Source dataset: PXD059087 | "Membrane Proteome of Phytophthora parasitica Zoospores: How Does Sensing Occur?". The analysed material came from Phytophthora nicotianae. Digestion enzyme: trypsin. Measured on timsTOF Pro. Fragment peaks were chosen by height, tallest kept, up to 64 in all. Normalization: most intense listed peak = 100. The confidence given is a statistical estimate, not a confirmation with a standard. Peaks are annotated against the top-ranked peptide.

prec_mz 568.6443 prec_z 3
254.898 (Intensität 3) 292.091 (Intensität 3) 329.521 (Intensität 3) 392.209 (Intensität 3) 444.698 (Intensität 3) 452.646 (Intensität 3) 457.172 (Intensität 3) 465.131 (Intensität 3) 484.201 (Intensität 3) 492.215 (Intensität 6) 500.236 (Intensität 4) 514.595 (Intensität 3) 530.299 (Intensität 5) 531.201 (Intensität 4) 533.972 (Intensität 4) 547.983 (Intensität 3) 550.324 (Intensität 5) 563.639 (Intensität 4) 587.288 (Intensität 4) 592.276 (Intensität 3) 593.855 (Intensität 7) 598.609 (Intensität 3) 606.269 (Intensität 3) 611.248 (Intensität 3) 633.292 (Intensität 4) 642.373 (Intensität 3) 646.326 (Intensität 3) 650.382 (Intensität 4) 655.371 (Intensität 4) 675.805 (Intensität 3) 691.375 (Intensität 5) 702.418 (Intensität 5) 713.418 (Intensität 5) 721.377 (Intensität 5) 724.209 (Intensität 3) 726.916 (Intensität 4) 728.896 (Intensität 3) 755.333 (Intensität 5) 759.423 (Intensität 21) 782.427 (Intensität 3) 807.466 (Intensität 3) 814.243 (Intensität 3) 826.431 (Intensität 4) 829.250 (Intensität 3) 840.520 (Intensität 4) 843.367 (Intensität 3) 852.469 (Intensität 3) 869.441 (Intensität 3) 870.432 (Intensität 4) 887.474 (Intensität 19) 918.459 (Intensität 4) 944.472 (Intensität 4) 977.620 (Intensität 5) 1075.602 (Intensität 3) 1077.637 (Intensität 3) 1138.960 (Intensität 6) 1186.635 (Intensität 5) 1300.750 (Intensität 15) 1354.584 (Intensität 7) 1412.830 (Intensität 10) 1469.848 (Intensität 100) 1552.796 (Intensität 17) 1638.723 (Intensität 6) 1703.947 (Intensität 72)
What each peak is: b3 292.091; y9^2+ 550.324; b6-18 587.288; y5 646.326; y11^2+ 650.382; y13-17^2+ 726.916; b13^2+ 728.896; y6 759.423; y7-17 870.432; y7 887.474; y10 1186.635; y12 1412.830; y13 1469.848
Best match: SM(ox)GLLSLVQLNHFTK - confident
PTMs: oxidation on M2; Elemental formula: C76H126N20O22S; Monoisotopic mass: 1702.9076 Da; Mass error: +2.0 ppm; Backbone bonds with an ion: 9 of 14; Residues the ladder does not order: S1-M2, L7-V8, N11-F13, T14-K15